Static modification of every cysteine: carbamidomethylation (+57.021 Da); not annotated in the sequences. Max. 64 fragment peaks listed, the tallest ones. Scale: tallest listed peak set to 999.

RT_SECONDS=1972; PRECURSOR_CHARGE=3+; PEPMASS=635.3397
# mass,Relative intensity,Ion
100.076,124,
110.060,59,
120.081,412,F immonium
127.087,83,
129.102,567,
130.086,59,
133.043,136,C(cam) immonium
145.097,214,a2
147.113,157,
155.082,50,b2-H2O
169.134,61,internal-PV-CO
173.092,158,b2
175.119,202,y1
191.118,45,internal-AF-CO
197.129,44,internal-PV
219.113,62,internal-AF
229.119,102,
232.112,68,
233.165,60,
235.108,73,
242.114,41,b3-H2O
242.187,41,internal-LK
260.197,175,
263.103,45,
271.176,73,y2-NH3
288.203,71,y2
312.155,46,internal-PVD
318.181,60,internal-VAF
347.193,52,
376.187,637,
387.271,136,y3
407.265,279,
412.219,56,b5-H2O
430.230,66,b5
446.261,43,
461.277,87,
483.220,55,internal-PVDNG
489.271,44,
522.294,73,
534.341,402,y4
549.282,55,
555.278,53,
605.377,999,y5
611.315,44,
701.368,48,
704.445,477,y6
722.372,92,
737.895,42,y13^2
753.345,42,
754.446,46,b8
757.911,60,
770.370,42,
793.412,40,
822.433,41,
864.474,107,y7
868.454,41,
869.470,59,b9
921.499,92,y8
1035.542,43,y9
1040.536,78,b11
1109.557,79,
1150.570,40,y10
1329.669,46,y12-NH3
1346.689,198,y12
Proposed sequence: ATSGLKPVDNGCVAFVLR, secure, 99%
Modifications: only the fixed ones
Mass error: -0.7 ppm
Share of listed intensity explained: 58%
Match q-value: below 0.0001
Species: Mus musculus

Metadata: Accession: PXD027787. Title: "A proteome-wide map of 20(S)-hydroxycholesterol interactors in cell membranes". The biological source of the sample is Mus musculus. Experimental condition: strain: NIH3T3; material: cell lysate; extract: biotinylated 20(S)-hydroxycholesterol probe pulldown. Proteolytic enzyme: trypsin. Fragmentation: HCD.